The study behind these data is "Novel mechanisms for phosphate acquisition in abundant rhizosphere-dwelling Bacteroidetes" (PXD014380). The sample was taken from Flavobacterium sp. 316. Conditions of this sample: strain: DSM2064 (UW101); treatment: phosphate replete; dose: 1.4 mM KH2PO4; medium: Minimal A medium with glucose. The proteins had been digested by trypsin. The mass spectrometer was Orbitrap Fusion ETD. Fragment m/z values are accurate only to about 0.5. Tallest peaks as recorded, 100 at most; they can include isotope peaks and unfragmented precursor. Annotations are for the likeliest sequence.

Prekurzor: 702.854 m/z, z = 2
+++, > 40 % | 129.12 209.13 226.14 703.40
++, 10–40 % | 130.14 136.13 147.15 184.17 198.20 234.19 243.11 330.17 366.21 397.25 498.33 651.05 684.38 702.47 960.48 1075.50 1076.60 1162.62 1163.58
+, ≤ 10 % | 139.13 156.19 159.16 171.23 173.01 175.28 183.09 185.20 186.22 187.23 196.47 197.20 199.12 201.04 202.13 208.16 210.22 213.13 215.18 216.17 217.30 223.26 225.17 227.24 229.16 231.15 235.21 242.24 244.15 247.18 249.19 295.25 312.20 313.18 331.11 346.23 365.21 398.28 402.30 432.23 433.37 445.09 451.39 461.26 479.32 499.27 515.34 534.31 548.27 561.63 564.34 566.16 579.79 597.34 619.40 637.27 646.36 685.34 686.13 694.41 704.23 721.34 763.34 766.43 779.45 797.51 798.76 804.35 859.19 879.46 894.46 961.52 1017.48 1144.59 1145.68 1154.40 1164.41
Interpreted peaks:
m/z 147.15: y1
m/z 234.19: y2
m/z 397.25: y3
m/z 498.33: y4
m/z 597.34: y5
m/z 684.38: y6
m/z 797.51: y7
m/z 960.48: y8
m/z 1075.50: y9
m/z 1162.62: y10
m/z 243.11: b2
m/z 330.17: b3
m/z 721.34: b6
m/z 129.12: y1-H2O
m/z 216.17: y2-H2O
m/z 779.45: y7-H2O
m/z 1144.59: y10-H2O
m/z 225.17: b2-H2O
m/z 226.14: b2-NH3
m/z 312.20: b3-H2O
m/z 215.18: a2
m/z 879.46: a8
m/z 136.13: immonium Y
m/z 398.28: y3 isotope
m/z 499.27: y4 isotope
m/z 685.34: y6 isotope
m/z 961.52: y8 isotope
m/z 1163.58: y10 isotope
Possible sequences:
#1 NKSDYISVTYSK, confident
Formula: C62H97N15O22; Theoretical neutral mass: 1403.6933 Da; Precursor neutral mass: 1403.693 Da; Stretches of unproven order: N1-K2